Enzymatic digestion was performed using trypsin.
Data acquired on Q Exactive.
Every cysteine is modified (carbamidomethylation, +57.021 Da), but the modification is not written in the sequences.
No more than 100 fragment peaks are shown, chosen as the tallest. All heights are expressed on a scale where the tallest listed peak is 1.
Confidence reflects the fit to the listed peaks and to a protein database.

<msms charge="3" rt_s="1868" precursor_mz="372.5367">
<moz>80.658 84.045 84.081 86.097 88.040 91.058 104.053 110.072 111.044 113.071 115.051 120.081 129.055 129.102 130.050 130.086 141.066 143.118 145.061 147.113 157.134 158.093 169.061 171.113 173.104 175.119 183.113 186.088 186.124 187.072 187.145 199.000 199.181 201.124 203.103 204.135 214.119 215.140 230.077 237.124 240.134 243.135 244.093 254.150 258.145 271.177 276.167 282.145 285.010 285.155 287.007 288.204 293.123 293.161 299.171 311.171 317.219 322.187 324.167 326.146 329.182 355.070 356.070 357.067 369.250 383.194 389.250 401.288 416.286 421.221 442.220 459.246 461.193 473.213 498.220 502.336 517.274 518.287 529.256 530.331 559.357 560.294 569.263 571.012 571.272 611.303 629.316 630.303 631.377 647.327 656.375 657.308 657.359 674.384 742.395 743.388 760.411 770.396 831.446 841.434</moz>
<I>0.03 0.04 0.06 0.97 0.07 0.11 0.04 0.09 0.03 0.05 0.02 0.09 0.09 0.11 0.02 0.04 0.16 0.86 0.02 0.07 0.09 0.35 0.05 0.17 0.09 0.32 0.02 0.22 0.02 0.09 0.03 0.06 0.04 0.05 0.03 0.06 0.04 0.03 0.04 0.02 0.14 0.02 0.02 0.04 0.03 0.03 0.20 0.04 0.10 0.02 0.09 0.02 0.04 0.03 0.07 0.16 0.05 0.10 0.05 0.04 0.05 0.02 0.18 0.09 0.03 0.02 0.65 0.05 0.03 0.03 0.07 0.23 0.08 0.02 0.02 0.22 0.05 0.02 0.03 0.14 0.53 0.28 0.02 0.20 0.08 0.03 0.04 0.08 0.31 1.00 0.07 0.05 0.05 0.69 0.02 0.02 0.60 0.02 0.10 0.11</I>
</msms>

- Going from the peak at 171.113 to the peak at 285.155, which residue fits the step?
  The match is asparagine (N): gap 114.042, residue mass 114.043.

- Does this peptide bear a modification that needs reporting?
  No.

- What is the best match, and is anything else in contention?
  AVNALSTHFR
Probability correct: 99%

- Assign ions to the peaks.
  y5 at 647.327 | imm. L/I at 86.097 | a2 at 143.118 | y6 at 760.411 | y1-NH3 at 158.093 | y1 at 175.119 | y4 at 560.294 | y3 at 459.246 | NA internal at 186.088 | b2 at 171.113 | y7 at 831.446 | y2 at 322.187 | imm. F at 120.081 | imm. H at 110.072 | y5-NH3 at 630.303 | y3-NH3 at 442.220 | NAL internal at 299.171 | y5++ at 324.167 | b7 at 657.359 | LS internal at 201.124 | VN internal at 214.119 | STH internal at 326.146 | y5-H2O at 629.316 | y6-NH3 at 743.388 | VN-CO internal at 186.124 | y6-H2O at 742.395 | STHF internal at 473.213 | b3 at 285.155 | LS-H2O internal at 183.113

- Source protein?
  DNA topoisomerase (ATP-hydrolyzing) (FUT82_15200, A0AAE6IVP2, Treponema phagedenis), residues 119 to 128 (not unique: other genes encoding it, 1).

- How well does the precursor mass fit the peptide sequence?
  Error -0.1 ppm vs. calculated m/z 372.5367.

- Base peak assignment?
  Assignment for m/z 647.327: y5, i.e. the last 5 residues (STHFR), charge 1+.

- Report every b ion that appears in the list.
  b2, b3 and b7.